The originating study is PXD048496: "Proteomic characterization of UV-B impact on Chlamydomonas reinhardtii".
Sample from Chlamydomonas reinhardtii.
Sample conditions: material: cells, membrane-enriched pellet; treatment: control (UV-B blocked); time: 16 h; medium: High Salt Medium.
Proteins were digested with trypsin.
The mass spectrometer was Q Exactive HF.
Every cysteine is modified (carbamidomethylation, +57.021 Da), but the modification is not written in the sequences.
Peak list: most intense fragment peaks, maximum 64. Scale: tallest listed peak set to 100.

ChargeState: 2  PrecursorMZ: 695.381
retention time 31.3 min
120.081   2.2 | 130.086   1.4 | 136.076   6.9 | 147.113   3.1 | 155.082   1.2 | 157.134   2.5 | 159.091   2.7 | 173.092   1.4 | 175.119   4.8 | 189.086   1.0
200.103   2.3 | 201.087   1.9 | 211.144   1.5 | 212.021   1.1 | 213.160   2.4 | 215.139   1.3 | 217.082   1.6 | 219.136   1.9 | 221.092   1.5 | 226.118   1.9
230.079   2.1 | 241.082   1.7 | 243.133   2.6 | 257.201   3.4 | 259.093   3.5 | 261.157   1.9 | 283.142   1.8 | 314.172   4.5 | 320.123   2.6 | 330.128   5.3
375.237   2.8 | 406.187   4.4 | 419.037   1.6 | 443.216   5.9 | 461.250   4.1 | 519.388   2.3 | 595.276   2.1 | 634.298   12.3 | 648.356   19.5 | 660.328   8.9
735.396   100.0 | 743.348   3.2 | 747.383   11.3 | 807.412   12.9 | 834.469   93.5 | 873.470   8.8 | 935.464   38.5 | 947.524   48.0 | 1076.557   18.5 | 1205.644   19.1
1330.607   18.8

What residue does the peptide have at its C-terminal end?
R (arginine).

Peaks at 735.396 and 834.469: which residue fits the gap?
The residue mass of valine (V) is 99.068, which matches the gap of 99.073.

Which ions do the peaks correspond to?
175.119 = y1, 375.237 = y3, 648.356 = y6, 735.396 = y7, 834.469 = y8, 1205.644 = y11, 314.172 = b3, 443.216 = b4, 157.134 = a2, 155.082 = int. TA-H2O, 173.092 = int. TA, 189.086 = int. ST, 201.087 = int. AE, 213.160 = int. LV, 215.139 = int. EL-CO, 241.082 = int. EE-H2O, 243.133 = int. EL, 259.093 = int. EE, 330.128 = int. AEE

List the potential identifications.
LAEELVSTATTVR
Reliability: confident

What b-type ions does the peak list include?
b3 and b4.

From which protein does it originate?
Uncharacterized protein (CHLRE_01g001100v5, A0A2K3E4N7), residues 504 to 516.

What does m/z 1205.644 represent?
m/z 1205.644 is identified as y11, representing the last 11 residues (EELVSTATTVR), charge 1+.